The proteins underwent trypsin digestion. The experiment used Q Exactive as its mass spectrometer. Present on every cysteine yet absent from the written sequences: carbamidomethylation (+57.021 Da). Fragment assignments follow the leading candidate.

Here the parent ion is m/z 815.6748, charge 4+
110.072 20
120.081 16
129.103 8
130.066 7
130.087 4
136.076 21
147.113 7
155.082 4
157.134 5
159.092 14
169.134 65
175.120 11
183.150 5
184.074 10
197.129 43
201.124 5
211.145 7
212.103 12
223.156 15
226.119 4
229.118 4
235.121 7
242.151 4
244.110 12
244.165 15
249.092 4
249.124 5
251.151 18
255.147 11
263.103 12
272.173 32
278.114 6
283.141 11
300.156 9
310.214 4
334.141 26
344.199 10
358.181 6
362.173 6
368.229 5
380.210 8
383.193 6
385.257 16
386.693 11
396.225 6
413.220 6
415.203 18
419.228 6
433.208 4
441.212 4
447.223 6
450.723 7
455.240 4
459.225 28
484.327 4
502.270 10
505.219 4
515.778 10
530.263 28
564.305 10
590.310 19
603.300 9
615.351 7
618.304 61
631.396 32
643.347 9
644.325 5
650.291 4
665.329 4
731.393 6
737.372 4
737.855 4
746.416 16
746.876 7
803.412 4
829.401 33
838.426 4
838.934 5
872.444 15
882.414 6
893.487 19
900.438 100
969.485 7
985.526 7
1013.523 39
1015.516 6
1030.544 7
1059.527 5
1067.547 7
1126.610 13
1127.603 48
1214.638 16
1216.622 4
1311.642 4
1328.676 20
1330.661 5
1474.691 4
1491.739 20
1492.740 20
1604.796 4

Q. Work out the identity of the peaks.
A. 175.120 is y1 +R; 272.173 is y2 +P; 385.257 is y3 +L; 484.327 is y4 +V; 631.396 is y5 +F; 746.416 is y6 +D; 893.487 is y7 +F; 1030.544 is y8 +H; 515.778 is y8^2; 1127.603 is y9 +P; 564.305 is y9^2; 1214.638 is y10 +S; 1328.676 is y11 +N; 1491.739 is y12 +Y; 838.426 is y14^2 +AI; 969.485 is y16^2 +FD; 1067.547 is y18^2 +PV; 251.151 is b2 +HI; 455.240 is b4 +FG; 618.304 is b5 +Y; 358.181 is b6^2 +P; 386.693 is b7^2 +G; 829.401 is b8 +G; 415.203 is b8^2; 900.438 is b9 +A; 450.723 is b9^2; 1013.523 is b10 +I; 1126.610 is b11 +L; 255.147 is y2-17; 368.229 is y3-17; 1311.642 is y11-17; 737.372 is y12-18^2; 737.855 is y12-17^2; 380.210 is b3-18; 882.414 is b9-18; 223.156 is a2; 590.310 is a5; 872.444 is a9; 985.526 is a10; 155.082 is int. PG; 169.134 is int. PV-28; 183.150 is int. LP-28; 197.129 is int. PV; 211.145 is int. LP; 212.103 is int. PGG; 235.121 is int. PH; 242.151 is int. GAI; 263.103 is int. FD; 278.114 is int. YN; 283.141 is int. PGGA; 300.156 is int. DAI; 310.214 is int. LPV; 334.141 is int. FDA; 344.199 is int. PVF; 362.173 is int. VFD; 396.225 is int. PGGAI; 433.208 is int. VFDA; 447.223 is int. FDAI; 459.225 is int. PVFD; 530.263 is int. PVFDA; 643.347 is int. PVFDAI; 110.072 is imm. H; 120.081 is imm. F; 136.076 is imm. Y; 838.934 is y14^2+i; 1492.740 is y12+i

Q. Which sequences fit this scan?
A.
- HIFGYPGGAILPVFDAIYNSPHFDFVLPR (99%)